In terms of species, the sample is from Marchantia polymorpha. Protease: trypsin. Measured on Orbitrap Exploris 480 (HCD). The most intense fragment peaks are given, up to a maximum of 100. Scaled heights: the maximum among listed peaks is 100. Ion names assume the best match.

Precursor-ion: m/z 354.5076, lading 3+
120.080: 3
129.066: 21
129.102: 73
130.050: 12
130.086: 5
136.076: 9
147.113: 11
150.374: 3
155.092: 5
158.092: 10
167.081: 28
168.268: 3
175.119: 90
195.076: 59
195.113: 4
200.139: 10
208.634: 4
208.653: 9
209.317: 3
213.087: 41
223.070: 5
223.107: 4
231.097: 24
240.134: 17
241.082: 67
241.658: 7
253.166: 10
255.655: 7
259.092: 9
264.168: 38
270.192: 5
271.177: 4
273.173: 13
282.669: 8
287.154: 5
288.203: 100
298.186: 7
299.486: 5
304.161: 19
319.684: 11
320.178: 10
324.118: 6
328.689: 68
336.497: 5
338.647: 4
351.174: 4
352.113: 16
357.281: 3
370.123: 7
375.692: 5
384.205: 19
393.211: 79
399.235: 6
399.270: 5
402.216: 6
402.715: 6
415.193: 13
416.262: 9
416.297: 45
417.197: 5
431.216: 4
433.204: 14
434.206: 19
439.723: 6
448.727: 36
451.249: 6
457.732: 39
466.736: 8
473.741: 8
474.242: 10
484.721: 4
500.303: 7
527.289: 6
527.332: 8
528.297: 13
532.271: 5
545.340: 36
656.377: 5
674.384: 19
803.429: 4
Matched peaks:
| m/z | ion |
|---|---|
| 175.119 | y1+ +R |
| 288.203 | y2+ +I |
| 416.297 | y3+ +K |
| 208.653 | y3++ |
| 545.340 | y4+ +E |
| 273.173 | y4++ |
| 674.384 | y5+ +E |
| 803.429 | y6+ +E |
| 402.216 | y6++ |
| 466.736 | y7++ +E |
| 259.092 | b2+ +EE |
| 158.092 | y1-NH3+ |
| 271.177 | y2-NH3+ |
| 399.270 | y3-NH3+ |
| 200.139 | y3-NH3++ |
| 527.332 | y4-H2O+ |
| 264.168 | y4-H2O++ |
| 656.377 | y5-H2O+ |
| 328.689 | y5-H2O++ |
| 393.211 | y6-H2O++ |
| 457.732 | y7-H2O++ |
| 241.082 | b2-H2O+ |
| 370.123 | b3-H2O+ |
| 231.097 | a2+ |
| 402.715 | y6++ M+1 |
Sequence: EEEEEKIR [tentative, 50%]; else EEEEEKLR [tentative, 50%]
Leucine and isoleucine cannot be told apart here.
Further peaks fit a co-eluting peptide: LREQVEER, charge 3, m/z 353.52; its peaks: b2+ 270.192, y2+ 304.161, b3+ 399.235, y3+ 433.204, b4+ 527.289, y4+ 532.271